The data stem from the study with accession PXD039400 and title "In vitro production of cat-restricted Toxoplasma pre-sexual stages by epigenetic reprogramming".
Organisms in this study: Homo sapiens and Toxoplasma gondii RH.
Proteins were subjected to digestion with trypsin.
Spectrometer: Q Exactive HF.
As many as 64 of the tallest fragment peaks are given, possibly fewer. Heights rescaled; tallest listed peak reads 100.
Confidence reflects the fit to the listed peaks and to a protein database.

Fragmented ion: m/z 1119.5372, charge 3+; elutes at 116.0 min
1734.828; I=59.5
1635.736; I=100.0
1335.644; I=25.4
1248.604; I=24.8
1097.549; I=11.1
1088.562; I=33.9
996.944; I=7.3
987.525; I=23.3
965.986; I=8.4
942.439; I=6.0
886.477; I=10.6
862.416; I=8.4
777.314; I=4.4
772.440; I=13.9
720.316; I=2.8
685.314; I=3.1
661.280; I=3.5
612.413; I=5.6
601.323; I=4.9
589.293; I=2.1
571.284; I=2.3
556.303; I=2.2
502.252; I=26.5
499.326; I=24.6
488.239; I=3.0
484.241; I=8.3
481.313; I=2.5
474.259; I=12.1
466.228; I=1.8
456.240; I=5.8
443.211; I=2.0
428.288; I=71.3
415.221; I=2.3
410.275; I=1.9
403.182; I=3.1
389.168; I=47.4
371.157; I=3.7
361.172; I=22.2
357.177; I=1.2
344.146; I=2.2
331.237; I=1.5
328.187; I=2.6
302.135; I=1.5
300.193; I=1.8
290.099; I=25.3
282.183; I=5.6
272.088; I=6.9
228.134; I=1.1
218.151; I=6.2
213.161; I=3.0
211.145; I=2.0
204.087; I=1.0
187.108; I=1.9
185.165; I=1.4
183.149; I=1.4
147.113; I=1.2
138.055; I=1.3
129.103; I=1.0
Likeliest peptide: VMGVNNDQYKSSDVIVSNASC[Carbamidomethyl]TTNC[Carbamidomethyl]LAPLAK
Confidence: 90%
Mods: carbamidomethylation on C21 and carbamidomethylation on C25
Intensity explained: 51%
Bonds covered: 12 of 30
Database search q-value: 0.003
Observed mass: 3355.590 Da
Stretches of unproven order: V1-A19
Ion assignments: 428.288 = y4+; 389.168 = int SSDV; 1088.562 = y10+; 1335.644 = y12+; 290.099 = int SSD; 1248.604 = y11+; 499.326 = y5+; 987.525 = y9+; 772.440 = y7+; 886.477 = y8+; 272.088 = int SSD-H2O; 218.151 = y2+; 282.183 = int LAP; 612.413 = y6+; 328.187 = int DVI; 415.221 = int SDVI; 410.275 = y4-H2O+; 466.228 = int YKSS; 300.193 = int IVS; 331.237 = y3+; 302.135 = int SDV; 147.113 = y1+; 129.103 = y1-H2O+